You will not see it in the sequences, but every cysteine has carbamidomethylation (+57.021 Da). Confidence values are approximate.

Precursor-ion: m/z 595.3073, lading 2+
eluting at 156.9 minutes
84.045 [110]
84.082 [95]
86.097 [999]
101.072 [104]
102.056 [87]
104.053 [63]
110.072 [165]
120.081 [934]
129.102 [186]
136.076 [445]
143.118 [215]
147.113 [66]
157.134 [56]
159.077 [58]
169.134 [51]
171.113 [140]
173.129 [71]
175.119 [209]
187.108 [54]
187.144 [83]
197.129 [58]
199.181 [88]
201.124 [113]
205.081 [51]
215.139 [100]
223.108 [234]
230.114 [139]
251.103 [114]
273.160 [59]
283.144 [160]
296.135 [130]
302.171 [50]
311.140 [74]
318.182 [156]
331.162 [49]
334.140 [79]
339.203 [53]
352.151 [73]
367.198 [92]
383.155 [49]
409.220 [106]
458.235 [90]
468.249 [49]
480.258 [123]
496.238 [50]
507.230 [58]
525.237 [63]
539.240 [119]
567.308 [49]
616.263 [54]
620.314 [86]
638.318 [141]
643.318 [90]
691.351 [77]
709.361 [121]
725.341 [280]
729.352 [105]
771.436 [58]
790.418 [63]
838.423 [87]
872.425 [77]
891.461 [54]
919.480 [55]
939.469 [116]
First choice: GLFYAIGHTPN
Conf.: 0.99
Could also be: none
Elemental formula: C56H80N14O15 | Calculated monoisotopic mass: 1188.5928 Da | Precursor mass error: +6.1 ppm | Intensity explained: 52% | Measured neutral mass: 1188.600 Da | Cleavage: one end was not made by the enzyme | Order taken from the database: G1-L2, G7-H8, P10-N11
Ion assignments: 86.097 [L/I immonium] | 120.081 [F immonium] | 136.076 [Y immonium] | 143.118 [a2] | 110.072 [H immonium] | 283.144 [internal FY-28] | 318.182 [b3] | 638.318 [y6] | 171.113 [b2] | 230.114 [y2] | 296.135 [internal GHT] | 709.361 [y7] | 409.220 [internal IGHT] | 620.314 [y6-18] | 691.351 [y7-18] | 872.425 [y8] | 311.140 [internal FY] | 525.237 [y5] | 507.230 [y5-18] | 331.162 [y3]

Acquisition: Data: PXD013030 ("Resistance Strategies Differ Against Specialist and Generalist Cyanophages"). Protein digestion was performed with trypsin. Mass spectrometer Q Exactive, fragmentation HCD.